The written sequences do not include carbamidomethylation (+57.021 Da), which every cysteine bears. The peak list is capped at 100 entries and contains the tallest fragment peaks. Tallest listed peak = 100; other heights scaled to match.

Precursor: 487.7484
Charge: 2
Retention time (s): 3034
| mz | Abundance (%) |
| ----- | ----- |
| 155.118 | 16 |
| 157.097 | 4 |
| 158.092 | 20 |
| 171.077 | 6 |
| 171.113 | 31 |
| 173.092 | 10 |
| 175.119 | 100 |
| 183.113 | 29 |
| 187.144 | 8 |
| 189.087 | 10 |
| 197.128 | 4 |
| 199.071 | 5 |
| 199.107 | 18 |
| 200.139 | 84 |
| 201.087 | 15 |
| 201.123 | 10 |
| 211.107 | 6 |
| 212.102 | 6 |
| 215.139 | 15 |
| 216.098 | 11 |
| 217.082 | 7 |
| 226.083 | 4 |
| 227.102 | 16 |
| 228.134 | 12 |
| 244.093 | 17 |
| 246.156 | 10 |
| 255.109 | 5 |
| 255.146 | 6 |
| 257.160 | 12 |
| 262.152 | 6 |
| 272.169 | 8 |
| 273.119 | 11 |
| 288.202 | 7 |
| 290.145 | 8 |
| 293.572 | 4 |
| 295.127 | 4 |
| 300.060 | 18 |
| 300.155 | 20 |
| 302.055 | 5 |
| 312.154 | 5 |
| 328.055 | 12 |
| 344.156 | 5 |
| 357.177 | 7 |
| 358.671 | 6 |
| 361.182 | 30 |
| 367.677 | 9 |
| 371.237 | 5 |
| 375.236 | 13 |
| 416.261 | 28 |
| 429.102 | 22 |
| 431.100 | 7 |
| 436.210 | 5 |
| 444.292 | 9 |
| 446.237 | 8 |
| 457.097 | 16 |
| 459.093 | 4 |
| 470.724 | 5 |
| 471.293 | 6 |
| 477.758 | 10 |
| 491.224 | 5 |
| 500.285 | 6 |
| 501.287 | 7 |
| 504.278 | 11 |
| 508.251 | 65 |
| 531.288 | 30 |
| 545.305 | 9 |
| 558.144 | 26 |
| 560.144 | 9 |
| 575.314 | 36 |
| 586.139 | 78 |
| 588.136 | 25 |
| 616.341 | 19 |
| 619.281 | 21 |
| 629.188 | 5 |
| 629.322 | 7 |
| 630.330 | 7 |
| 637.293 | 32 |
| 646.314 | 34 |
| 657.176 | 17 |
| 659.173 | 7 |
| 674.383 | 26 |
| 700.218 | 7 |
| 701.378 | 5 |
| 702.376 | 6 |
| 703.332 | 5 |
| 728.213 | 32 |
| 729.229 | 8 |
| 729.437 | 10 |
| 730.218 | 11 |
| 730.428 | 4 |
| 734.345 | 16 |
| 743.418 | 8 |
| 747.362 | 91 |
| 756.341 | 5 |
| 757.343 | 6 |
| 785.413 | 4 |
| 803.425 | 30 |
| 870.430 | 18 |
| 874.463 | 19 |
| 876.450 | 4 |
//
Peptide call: NLTDDQLR
P(correct): 99%
Mods: none | Calculated monoisotopic mass: 973.4829 Da | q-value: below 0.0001 | Species: Ruegeria pomeroyi | Measured neutral mass: 973.482 Da | Residues the ladder does not order: N1-L2
Fragment annotation: 158.092 [y1-NH3] | 175.119 [y1] | 200.139 [a2] | 211.107 [b2-NH3] | 228.134 [b2] | 288.202 [y2] | 312.154 [b3-NH3] | 357.177 [DQL internal] | 416.261 [y3] | 531.288 [y4] | 646.314 [y5] | 747.362 [y6]
Looks chimeric with: VAEVAEISR [z=2] - 171.113 [b2] | 262.152 [y2] | 300.155 [b3] | 375.236 [y3] | 504.278 [y4] | 575.314 [y5] | 674.383 [y6] | 803.425 [y7] | 874.463 [y8]

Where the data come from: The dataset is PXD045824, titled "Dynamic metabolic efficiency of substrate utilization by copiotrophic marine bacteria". Organisms in this study: Alteromonas macleodii and Ruegeria pomeroyi DSS-3. Protease used: trypsin. Instrument: Orbitrap Fusion.